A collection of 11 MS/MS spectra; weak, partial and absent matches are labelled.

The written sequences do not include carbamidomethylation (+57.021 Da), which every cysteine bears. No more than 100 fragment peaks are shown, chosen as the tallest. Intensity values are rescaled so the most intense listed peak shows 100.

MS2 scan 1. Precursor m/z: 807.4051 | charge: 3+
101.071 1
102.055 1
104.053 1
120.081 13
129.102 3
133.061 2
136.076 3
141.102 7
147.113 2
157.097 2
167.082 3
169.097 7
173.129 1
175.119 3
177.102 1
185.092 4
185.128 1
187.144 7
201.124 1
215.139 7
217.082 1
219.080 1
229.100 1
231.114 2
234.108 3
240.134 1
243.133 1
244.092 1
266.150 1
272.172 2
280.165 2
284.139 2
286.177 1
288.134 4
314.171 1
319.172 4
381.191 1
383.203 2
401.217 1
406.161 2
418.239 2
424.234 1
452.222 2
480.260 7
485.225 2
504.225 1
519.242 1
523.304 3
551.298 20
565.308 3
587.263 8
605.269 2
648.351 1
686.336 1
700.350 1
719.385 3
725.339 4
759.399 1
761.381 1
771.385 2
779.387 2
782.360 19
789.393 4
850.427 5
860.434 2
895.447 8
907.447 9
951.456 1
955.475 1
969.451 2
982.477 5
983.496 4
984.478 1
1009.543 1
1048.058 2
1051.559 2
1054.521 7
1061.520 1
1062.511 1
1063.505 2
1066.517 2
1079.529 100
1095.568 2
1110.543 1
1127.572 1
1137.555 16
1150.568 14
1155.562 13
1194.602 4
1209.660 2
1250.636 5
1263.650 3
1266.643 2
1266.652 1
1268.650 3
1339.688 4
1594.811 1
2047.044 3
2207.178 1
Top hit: no confident match

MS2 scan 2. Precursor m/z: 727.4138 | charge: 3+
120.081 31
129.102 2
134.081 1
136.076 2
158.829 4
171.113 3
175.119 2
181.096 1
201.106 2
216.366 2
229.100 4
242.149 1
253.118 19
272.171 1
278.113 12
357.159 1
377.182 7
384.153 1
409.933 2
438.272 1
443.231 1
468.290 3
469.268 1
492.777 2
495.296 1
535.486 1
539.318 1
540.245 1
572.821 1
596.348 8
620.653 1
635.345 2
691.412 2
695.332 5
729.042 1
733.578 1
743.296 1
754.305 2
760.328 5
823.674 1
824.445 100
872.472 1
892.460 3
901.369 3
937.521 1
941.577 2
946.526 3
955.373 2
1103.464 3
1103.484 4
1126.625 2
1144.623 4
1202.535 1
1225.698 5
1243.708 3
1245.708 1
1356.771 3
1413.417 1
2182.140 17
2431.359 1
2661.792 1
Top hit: VAAPVGPVGPTPTVLPMGAPVPR [0.90]
Elemental formula: C100H166N26O26S | Mass error: +0.4 ppm | Share of listed intensity explained: 50%
Peak identities: 175.119 is y1, 272.171 is y2, 468.290 is y4, 596.348 is y6, 824.445 is y8, 937.521 is y9, 469.268 is y9^2, 171.113 is b2, 242.149 is b3, 438.272 is b5, 495.296 is b6, 691.412 is b8, 946.526 is b11, 1144.623 is b13, 1243.708 is b14, 1356.771 is b15, 1126.625 is b13-H2O, 1225.698 is b14-H2O, 201.106 is int. PM-CO, 229.100 is int. PM, 357.159 is int. PMGA

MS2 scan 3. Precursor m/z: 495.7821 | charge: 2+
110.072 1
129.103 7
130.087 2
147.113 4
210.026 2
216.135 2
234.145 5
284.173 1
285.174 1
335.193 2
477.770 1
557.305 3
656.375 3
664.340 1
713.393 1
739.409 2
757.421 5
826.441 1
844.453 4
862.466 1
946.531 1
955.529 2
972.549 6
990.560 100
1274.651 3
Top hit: GLRTEVTSK [0.98]
Elemental formula: C41H75N13O15 | Mass error: -0.9 ppm | Share of listed intensity explained: 87%
Peak identities: 147.113 is y1, 234.145 is y2, 335.193 is y3, 557.305 is b5, 656.375 is b6, 757.421 is b7, 844.453 is b8, 129.103 is y1-H2O, 130.087 is y1-NH3, 216.135 is y2-H2O, 739.409 is b7-H2O, 826.441 is b8-H2O, 990.560 is precursor

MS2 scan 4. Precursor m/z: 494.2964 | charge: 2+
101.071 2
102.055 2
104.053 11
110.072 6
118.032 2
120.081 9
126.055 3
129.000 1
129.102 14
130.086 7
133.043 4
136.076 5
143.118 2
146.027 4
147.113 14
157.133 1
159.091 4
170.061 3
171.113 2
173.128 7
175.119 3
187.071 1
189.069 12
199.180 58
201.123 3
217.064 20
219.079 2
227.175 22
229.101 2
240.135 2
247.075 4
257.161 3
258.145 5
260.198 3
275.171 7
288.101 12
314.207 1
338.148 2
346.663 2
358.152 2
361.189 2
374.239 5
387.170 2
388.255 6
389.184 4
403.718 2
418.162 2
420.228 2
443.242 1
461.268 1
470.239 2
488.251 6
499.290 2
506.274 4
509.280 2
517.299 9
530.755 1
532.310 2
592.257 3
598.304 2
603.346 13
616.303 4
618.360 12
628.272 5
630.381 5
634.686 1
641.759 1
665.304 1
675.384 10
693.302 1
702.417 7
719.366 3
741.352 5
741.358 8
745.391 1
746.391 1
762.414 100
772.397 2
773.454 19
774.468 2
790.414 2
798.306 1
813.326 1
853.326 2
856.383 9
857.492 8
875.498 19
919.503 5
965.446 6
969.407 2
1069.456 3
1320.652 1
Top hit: unknown

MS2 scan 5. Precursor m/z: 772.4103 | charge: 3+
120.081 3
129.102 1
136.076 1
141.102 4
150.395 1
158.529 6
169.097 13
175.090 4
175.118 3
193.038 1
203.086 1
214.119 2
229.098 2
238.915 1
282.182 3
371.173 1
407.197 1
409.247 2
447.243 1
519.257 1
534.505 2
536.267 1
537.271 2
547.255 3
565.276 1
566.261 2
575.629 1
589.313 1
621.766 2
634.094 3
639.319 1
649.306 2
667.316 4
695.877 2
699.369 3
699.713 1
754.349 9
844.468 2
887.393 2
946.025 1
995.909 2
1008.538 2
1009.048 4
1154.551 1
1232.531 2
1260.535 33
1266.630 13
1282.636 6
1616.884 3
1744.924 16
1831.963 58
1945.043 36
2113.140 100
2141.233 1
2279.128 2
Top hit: no reliable match

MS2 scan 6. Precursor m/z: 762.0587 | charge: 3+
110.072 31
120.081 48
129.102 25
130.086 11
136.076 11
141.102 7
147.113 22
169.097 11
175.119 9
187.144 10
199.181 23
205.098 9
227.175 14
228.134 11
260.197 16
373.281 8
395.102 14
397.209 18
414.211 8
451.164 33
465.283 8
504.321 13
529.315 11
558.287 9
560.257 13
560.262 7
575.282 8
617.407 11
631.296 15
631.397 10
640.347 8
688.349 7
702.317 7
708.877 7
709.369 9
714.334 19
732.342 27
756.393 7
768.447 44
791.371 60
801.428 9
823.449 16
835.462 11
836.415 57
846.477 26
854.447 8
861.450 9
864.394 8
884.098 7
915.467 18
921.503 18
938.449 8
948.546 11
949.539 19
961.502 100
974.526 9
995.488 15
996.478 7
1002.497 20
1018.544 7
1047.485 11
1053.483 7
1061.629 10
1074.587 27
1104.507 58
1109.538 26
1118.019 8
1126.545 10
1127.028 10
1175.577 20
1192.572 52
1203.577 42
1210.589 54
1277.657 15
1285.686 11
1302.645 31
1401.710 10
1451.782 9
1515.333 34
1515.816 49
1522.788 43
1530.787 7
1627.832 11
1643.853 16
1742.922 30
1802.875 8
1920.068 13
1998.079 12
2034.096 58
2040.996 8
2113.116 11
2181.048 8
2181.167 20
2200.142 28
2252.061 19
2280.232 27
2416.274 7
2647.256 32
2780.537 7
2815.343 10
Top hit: unassigned

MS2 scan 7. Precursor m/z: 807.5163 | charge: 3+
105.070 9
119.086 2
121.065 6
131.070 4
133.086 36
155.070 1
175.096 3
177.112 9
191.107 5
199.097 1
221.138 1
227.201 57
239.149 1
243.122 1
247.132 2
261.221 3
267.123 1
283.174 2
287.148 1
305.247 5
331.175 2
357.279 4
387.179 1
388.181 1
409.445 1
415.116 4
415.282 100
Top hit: unassigned

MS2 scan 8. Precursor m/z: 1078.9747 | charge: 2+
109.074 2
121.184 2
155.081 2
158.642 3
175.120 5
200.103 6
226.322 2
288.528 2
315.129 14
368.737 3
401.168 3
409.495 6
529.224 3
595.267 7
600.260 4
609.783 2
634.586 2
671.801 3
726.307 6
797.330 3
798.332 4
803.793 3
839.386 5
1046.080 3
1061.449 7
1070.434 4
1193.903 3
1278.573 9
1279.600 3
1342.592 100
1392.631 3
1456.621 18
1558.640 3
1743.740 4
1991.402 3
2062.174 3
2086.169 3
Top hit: AQDVDATNPNYEIMCM[+15.9949]IR [0.95]
Elemental formula: C88H141N25O32S3 | Mass error: +0.5 ppm | Share of listed intensity explained: 71%
Peak identities: 175.120 is y1, 595.267 is y4, 726.307 is y5, 839.386 is y6, 1342.592 is y10, 671.801 is y10^2, 1456.621 is y11, 1743.740 is y14, 200.103 is b2, 315.129 is b3, 529.224 is b5, 600.260 is b6, 1392.631 is y11-CH4SO, 798.332 is b8-NH3, 401.168 is int. DVDA

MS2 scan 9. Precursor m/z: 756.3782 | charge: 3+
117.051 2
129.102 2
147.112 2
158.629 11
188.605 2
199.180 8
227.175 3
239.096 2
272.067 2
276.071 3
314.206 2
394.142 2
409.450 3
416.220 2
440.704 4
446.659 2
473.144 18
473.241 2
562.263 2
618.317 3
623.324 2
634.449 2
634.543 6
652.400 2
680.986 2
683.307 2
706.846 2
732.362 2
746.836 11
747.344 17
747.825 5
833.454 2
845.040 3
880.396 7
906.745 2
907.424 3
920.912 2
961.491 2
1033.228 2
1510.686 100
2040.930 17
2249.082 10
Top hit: LLSLNTDKTLCQPNEHNNR [0.60]; something unlisted [0.40]
Peak identities: 880.396 is y7, 440.704 is y7^2, 920.912 is y15^2, 2040.930 is y17, 680.986 is y17^3, 227.175 is b2, 314.206 is b3, 683.307 is y11-NH3^2, 747.344 is y12-NH3^2, 199.180 is a2

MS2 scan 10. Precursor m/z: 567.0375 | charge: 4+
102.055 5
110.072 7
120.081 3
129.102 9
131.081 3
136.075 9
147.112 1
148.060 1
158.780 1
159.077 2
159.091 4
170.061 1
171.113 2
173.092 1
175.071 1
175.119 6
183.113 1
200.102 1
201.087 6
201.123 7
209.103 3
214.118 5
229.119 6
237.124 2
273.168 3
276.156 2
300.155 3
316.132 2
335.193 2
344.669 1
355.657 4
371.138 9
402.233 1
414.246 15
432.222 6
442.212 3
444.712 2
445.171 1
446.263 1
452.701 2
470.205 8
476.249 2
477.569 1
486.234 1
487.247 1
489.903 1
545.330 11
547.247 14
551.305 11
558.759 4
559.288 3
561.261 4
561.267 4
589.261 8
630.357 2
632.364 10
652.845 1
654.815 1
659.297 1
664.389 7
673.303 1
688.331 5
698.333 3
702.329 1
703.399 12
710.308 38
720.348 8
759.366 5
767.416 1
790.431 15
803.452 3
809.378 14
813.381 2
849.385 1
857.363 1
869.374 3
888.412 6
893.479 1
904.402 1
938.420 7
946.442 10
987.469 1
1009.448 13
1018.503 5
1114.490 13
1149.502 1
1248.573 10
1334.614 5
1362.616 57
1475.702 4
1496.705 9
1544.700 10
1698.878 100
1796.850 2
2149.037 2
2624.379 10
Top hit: VNFQIHHEGGENISASPLTSK [0.90]
Elemental formula: C98H153N29O33 | Mass error: +1.0 ppm | Share of listed intensity explained: 26%
Peak identities: 147.112 is y1, 335.193 is y3, 545.330 is y5, 273.168 is y5^2, 632.364 is y6, 703.399 is y7, 790.431 is y8, 214.118 is b2, 1248.573 is b11, 1362.616 is b12, 1475.702 is b13, 129.102 is y1-H2O, 2149.037 is y20-NH3, 987.469 is b8-H2O, 673.303 is b12-NH3^2, 102.055 is imm. E, 110.072 is imm. H, 120.081 is imm. F

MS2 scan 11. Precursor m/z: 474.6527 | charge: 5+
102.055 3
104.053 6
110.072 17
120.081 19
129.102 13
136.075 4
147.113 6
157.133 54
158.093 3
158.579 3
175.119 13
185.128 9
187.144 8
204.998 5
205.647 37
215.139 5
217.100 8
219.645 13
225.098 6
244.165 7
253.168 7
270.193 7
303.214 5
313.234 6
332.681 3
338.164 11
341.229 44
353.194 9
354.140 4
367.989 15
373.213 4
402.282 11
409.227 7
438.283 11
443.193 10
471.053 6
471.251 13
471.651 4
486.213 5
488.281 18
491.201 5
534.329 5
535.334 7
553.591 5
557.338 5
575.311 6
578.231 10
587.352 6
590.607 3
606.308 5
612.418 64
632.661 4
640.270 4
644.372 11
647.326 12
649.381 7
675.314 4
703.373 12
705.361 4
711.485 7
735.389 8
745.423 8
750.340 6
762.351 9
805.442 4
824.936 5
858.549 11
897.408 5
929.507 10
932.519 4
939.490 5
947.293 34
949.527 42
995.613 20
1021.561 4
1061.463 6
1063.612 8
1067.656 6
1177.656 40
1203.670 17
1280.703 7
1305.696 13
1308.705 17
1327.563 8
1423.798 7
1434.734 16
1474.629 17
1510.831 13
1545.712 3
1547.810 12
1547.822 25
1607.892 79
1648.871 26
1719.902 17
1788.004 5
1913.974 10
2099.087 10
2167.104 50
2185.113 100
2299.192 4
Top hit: AISHEHSPSDLEAHFVPLVKR [0.99]
Elemental formula: C106H165N31O31 | Mass error: -0.7 ppm | Share of listed intensity explained: 43%
Peak identities: 175.119 is y1, 303.214 is y2, 402.282 is y3, 612.418 is y5, 711.485 is y6, 858.549 is y7, 995.613 is y8, 1423.798 is y12, 1510.831 is y13, 1607.892 is y14, 2185.113 is y19, 185.128 is b2, 675.314 is b6, 338.164 is b6^2, 762.351 is b7, 1061.463 is b10, 553.591 is b15^3, 158.093 is y1-NH3, 2167.104 is y19-H2O, 157.133 is a2, 244.165 is a3, 647.326 is a6, 471.053 is precursor-H2O^5, 471.251 is precursor-NH3^5, 225.098 is int. SH, 354.140 is int. SHE, 491.201 is int. SHEH, 102.055 is imm. E, 110.072 is imm. H, 120.081 is imm. F

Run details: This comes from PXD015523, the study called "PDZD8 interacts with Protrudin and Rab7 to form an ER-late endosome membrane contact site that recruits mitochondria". This one is from Homo sapiens. Protease used: trypsin. The mass spectrometer was Q Exactive Plus. Where isotope peaks gave a fragment's charge, it was converted to its singly charged m/z.